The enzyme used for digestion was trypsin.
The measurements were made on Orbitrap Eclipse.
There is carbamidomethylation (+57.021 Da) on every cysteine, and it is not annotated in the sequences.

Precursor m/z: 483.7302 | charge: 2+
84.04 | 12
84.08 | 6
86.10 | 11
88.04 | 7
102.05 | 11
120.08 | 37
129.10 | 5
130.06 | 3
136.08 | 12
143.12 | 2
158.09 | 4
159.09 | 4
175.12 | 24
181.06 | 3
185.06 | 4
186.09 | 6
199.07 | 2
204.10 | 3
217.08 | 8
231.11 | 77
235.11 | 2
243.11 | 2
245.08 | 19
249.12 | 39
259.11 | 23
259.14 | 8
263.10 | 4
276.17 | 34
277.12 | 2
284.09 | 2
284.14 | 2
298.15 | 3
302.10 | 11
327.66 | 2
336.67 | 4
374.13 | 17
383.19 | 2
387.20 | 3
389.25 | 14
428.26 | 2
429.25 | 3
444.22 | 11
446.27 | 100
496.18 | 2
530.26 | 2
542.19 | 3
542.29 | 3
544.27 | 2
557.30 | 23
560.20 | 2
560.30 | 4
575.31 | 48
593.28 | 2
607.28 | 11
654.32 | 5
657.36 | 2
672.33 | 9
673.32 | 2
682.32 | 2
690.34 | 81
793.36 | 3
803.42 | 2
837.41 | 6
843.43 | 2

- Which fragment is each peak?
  [(175.12, "y1"), (276.17, "y2"), (389.25, "y3"), (446.27, "y4"), (575.31, "y5"), (690.34, "y6"), (837.41, "y7"), (277.12, "b2"), (158.09, "y1-NH3"), (259.14, "y2-NH3"), (428.26, "y4-H2O"), (429.25, "y4-NH3"), (557.30, "y5-H2O"), (672.33, "y6-H2O"), (673.32, "y6-NH3"), (336.67, "y6-H2O++"), (259.11, "b2-H2O"), (374.13, "b3-H2O"), (560.20, "b5-H2O"), (102.05, "a1"), (249.12, "a2"), (217.08, "int DE-CO"), (235.11, "int FD-CO"), (245.08, "int DE"), (263.10, "int FD"), (284.09, "int DEG-H2O"), (302.10, "int DEG"), (84.04, "imm E-H2O"), (86.10, "imm L/I"), (88.04, "imm D"), (120.08, "imm F")]

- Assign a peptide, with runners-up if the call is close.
  - EFDEGLTR [99%]

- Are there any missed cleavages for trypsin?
  Missed sites: 0.

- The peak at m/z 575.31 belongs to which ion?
  The annotation at m/z 575.31 is y5, which stands for the last 5 residues (EGLTR), charge 1+.

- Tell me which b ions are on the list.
  b2.